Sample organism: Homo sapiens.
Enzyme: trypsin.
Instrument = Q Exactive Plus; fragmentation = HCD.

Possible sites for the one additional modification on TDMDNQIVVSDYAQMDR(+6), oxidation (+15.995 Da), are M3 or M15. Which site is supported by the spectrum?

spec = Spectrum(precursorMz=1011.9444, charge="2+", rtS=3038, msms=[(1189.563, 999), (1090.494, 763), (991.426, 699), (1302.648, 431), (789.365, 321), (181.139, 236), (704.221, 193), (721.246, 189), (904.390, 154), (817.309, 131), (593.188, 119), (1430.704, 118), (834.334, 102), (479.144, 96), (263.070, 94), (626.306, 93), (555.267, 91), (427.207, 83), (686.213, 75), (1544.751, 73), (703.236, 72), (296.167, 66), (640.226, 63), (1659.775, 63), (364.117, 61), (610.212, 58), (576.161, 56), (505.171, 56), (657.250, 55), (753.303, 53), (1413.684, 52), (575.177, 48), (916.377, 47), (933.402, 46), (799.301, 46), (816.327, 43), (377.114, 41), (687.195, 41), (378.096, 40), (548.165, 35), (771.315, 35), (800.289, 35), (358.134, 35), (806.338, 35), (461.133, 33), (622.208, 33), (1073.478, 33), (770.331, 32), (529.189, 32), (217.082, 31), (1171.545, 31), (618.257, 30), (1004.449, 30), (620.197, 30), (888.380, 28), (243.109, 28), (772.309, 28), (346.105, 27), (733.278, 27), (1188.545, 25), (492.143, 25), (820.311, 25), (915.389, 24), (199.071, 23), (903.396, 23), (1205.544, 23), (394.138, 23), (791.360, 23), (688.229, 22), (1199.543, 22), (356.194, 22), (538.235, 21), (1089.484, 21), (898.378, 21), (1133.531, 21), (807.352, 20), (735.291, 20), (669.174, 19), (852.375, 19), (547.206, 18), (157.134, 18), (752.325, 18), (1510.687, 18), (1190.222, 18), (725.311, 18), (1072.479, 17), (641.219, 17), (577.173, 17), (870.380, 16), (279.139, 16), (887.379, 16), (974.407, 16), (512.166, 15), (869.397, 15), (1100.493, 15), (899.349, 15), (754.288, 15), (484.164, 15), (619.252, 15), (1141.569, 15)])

Ion(s) y8 at 991.426, y9 at 1090.494 and y10 at 1189.563: match for M3, no match for M15. It is on M3, making the peptide TDM(ox)DNQIVVSDYAQMDR(+6).

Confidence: confident
Ions assigned:
181.14: y1
296.17: y2
427.21: y3
555.27: y4
626.31: y5
789.37: y6
904.39: y7
991.43: y8
1090.49: y9
1189.56: y10
1302.65: y11
1430.70: y12
1544.75: y13
1659.78: y14
217.08: b2
364.12: b3
479.14: b4
593.19: b5
721.25: b6
834.33: b7
933.40: b8
279.14: y2-NH3
538.24: y4-NH3
974.41: y8-NH3
1072.48: y9-H2O
1171.55: y10-H2O
1413.68: y12-NH3
199.07: b2-H2O
346.11: b3-H2O
461.13: b4-H2O
529.19: b5-CH4SO
575.18: b5-H2O
576.16: b5-NH3
657.25: b6-CH4SO
703.24: b6-H2O
704.22: b6-NH3
770.33: b7-CH4SO
816.33: b7-H2O
817.31: b7-NH3
869.40: b8-CH4SO
915.39: b8-H2O
916.38: b8-NH3
806.34: a7
243.11: internal-NQ
263.07: internal-DM(ox)
356.19: internal-NQI
358.13: internal-DNQ
377.11: internal-M(ox)DN
378.10: internal-DM(ox)D
492.14: internal-DM(ox)DN
505.17: internal-M(ox)DNQ